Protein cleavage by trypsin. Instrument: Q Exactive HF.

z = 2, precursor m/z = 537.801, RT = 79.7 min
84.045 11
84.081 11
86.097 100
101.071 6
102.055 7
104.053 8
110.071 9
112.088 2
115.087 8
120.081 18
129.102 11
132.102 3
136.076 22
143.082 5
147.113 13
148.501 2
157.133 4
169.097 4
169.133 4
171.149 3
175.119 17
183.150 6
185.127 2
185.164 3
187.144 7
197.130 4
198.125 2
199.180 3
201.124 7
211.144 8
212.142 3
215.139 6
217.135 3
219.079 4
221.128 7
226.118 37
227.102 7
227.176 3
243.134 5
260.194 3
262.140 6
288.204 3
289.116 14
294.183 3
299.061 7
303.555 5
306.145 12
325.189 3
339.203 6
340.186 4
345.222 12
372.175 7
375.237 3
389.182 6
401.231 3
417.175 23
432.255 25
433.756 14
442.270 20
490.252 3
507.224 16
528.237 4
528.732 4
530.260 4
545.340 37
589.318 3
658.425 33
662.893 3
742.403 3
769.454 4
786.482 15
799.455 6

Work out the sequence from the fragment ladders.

For precursor m/z 537.801 and charge 2+: neutral mass 1073.587 Da.

y series, read from the C-terminus, starting from water plus a proton (19.018):
y1 175.119: +156.101 = R
y2 288.204: +113.085 = L/I
y3 345.222: +57.018 = G
y4 432.255: +87.033 = S
y5 545.340: +113.085 = L/I
y6 658.425: +113.085 = L/I
y7 786.482: +128.057 = Q
Interval from the last y ion to the full peptide (MH+): 288.11 = a stretch of undetermined residues

b ladder as read from the N-terminus, with a proton (1.007) as the base:
b2 289.116: +288.109 = a mass that would fit C(+71.04) + N
b3 417.175: +128.059 = Q
b4 530.260: +113.085 = L/I

What the steps support is <gap 288.109>QLLSGLR; they leave the rest open. Each L may be isoleucine.

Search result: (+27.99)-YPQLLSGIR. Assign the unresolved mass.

Gap 288.109 -> (+27.99)-YP (288.111)
Calculated mass 1073.587 Da; observed 1073.587 Da.

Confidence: 90%
Interpreted peaks:
175.119: y1
288.204: y2
345.222: y3
432.255: y4
545.340: y5
658.425: y6
786.482: y7
442.270: y8^2
289.116: b2
417.175: b3
530.260: b4
769.454: y7-NH3
433.756: y8-NH3^2
389.182: a3
198.125: int. PQ-CO
199.180: int. LL-CO
201.124: int. LS
226.118: int. PQ
227.176: int. LL
339.203: int. PQL
84.045: immonium Q-NH3
86.097: immonium L/I
101.071: immonium Q
112.088: immonium R-NH3
136.076: immonium Y